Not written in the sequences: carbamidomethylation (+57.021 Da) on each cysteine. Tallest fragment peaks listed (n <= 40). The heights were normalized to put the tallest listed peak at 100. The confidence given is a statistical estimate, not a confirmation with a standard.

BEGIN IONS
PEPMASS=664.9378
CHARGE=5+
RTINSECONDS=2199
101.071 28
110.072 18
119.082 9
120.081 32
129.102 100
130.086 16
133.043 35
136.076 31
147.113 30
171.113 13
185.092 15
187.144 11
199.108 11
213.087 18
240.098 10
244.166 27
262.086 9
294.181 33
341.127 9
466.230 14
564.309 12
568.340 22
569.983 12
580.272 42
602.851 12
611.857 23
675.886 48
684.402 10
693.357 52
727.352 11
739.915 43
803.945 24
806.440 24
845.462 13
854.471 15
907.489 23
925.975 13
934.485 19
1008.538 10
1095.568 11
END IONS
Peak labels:
| m/z | ion |
|---|---|
| 147.113 | y1 |
| 294.181 | y2 |
| 466.230 | y4 |
| 580.272 | y5 |
| 693.357 | y6 |
| 806.440 | y7 |
| 907.489 | y8 |
| 1008.538 | y9 |
| 1095.568 | y10 |
| 727.352 | y13^2 |
| 568.340 | b10^2 |
| 611.857 | b11^2 |
| 675.886 | b12^2 |
| 739.915 | b13^2 |
| 803.945 | b14^2 |
| 854.471 | b15^2 |
| 569.983 | b15^3 |
| 934.485 | b16^2 |
| 129.102 | y1-H2O |
| 130.086 | y1-NH3 |
| 602.851 | b11-H2O^2 |
| 845.462 | b15-H2O^2 |
| 925.975 | b16-NH3^2 |
| 171.113 | int. PT-CO |
| 199.108 | int. PT |
| 262.086 | int. TC |
| 101.071 | Q immonium |
| 110.072 | H immonium |
| 120.081 | F immonium |
| 133.043 | C(cam) immonium |
First choice: KGHVLFRPTVSQQQTCPTCSTTLLNGDFK (almost certain, 99%)
PTMs: only the fixed ones; Formula: C143H230N42O45S2; Calculated mass: 3319.6442 Da; Mass error: +2.5 ppm; Explained intensity: 83%; Bonds covered: 16 of 28

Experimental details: The peptides come from proteins digested with trypsin. The instrument in this experiment was Q Exactive HF-X.